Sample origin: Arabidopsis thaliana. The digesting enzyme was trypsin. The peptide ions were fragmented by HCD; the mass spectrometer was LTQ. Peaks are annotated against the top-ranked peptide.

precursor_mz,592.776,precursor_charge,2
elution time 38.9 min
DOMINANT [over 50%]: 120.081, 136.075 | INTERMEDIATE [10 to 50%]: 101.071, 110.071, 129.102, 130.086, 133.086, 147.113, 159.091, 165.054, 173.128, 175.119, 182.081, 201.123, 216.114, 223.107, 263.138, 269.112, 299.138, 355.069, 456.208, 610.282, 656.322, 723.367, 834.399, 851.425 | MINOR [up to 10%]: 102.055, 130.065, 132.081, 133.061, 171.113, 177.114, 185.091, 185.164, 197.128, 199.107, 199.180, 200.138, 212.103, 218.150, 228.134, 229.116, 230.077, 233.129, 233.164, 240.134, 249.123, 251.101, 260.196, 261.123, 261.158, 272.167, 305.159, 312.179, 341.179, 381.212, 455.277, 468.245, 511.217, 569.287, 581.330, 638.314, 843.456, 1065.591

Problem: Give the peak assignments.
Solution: 182.081 = y1 +Y, 269.112 = y2 +S, 456.208 = b5, 569.287 = b6 +L, 656.322 = b7 +S, 251.101 = y2-H2O, 511.217 = y4-H2O, 638.314 = b7-H2O, 185.091 = a2, 341.179 = internal PSGV, 136.075 = imm(Y)

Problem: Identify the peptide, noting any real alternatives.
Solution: DPSGVLSPYSY (very high, 99%)

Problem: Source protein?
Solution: Cinnamyl alcohol dehydrogenase 4 (CAD4, P48523), residues 18 to 28; the same sequence is also encoded elsewhere (other genes: 1).